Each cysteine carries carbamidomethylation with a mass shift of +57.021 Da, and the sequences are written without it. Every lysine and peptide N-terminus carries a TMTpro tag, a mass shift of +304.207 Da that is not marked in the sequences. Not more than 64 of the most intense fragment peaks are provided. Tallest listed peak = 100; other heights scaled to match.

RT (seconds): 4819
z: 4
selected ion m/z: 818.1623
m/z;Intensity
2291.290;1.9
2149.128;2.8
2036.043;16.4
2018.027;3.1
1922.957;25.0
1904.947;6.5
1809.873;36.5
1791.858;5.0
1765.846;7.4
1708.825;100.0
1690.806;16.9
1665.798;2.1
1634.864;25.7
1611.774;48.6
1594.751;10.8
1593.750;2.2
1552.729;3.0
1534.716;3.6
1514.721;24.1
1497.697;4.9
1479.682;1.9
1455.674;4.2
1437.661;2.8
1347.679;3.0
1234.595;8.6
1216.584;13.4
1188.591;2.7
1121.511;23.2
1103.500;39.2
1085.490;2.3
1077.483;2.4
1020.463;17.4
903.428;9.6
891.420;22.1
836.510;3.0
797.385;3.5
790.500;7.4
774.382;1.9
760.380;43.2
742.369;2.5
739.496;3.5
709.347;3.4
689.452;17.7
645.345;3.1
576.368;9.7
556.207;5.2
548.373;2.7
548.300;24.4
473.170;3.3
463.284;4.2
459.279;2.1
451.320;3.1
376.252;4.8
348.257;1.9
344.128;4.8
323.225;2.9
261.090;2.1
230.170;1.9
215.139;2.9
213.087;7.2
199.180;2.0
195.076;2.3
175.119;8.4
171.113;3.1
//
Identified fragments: 171.113 -> internal-GL | 175.119 -> y1 | 213.087 -> internal-PD | 215.139 -> internal-TL | 261.090 -> internal-ME | 344.128 -> internal-PDM | 459.279 -> y4 | 473.170 -> internal-EPDM | 548.300 -> b3 | 742.369 -> b5-18 | 760.380 -> b5 | 774.382 -> y7 | 797.385 -> y16-18^2 | 891.420 -> b6 | 903.428 -> y8 | 1020.463 -> b7 | 1103.500 -> b8-18 | 1121.511 -> b8 | 1216.584 -> b9-18 | 1234.595 -> b9 | 1347.679 -> b10 | 1497.697 -> y15-17 | 1514.721 -> y15 | 1593.750 -> y16-18 | 1594.751 -> y16-17 | 1611.774 -> y16 | 1690.806 -> y17-18 | 1708.825 -> y17 | 1791.858 -> y18-18 | 1809.873 -> y18 | 1904.947 -> y19-18 | 1922.957 -> y19 | 2018.027 -> y20-18 | 2036.043 -> y20 | 2149.128 -> y21
Putative peptide: GGEPDMETLILTPPPGTAGLDEEGEAGRR (0.99)
Mods: only the fixed ones
Chemical formula: C132[13C]7H226N36[15N]2O50S
Mass error: -0.2 ppm
Matched intensity: 80%
Bond coverage: 15 of 28
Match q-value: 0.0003
Organism: Rattus norvegicus
Measured neutral mass: 3268.620 Da
Order taken from the database: G1-E3, P4-D5, P15-D21, E23-E25, A26-R28

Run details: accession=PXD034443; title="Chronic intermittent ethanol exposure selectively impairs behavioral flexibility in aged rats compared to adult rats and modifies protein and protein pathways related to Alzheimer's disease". The biological material was derived from Rattus norvegicus. The sample: material: hippocampus; time: aged (70 weeks old at start); tmt mix: ethanol gavage and water gavage rats; fraction: 13. Protein cleavage by trypsin. Acquisition was done on Q Exactive HF.